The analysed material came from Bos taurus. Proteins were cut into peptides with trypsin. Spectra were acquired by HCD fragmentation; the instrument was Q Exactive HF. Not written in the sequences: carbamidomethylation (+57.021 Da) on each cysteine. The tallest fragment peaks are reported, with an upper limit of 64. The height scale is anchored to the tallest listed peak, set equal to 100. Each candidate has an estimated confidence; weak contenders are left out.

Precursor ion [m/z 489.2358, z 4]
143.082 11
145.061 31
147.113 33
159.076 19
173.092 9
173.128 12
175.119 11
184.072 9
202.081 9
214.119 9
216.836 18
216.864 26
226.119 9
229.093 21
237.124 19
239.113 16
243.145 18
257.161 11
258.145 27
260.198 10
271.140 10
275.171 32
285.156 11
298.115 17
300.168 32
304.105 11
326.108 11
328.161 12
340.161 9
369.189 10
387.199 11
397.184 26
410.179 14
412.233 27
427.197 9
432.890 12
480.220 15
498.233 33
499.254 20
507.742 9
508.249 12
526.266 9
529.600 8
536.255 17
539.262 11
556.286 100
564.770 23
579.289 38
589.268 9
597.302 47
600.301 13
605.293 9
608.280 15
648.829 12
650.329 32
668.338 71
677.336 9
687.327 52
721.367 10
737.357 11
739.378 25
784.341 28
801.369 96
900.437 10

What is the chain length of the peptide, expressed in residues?
A total of 21 residues.

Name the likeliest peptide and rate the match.
1) ASTHTVAASGGGGVNMGSHQK, probability 99%

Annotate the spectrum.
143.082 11 int(AA)
145.061 31 int(SG)
147.113 33 y1
159.076 19 b2
173.092 9 ?
173.128 12 ?
175.119 11 ?
184.072 9 int(SGG-18)
202.081 9 int(SGG)
214.119 9 int(VN)
216.836 18 ?
216.864 26 ?
226.119 9 ?
229.093 21 int(GGGG)
237.124 19 ?
239.113 16 int(TH)
243.145 18 ?
257.161 11 y2-18
258.145 27 y2-17
260.198 10 ?
271.140 10 int(GVN)
275.171 32 y2
285.156 11 ?
298.115 17 ?
300.168 32 ?
304.105 11 ?
326.108 11 ?
328.161 12 int(GGVN)
340.161 9 int(THT)
369.189 10 a4
387.199 11 ?
397.184 26 b4
410.179 14 int(GSHQ)
412.233 27 y3
427.197 9 int(STHT)
432.890 12 ?
480.220 15 b5-18
498.233 33 b5
499.254 20 ?
507.742 9 y10^2
508.249 12 ?
526.266 9 ?
529.600 8 ?
536.255 17 y11^2
539.262 11 y5-17
556.286 100 y5
564.770 23 y12^2
579.289 38 b6-18
589.268 9 ?
597.302 47 b6
600.301 13 ?
605.293 9 ?
608.280 15 y13^2
648.829 12 ?
650.329 32 b7-18
668.338 71 b7
677.336 9 ?
687.327 52 y6
721.367 10 b8-18
737.357 11 ?
739.378 25 b8
784.341 28 y7-17
801.369 96 y7
900.437 10 y8

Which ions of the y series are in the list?
y1, y2, y3, y5, y6, y7, y8, y10, y11, y12 and y13.

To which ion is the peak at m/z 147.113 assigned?
m/z 147.113 is labelled y1, which refers to the last residue (K), charge 1+.

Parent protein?
Adducin 3 (ADD3, A0A3Q1NDE1), residues 343 to 363.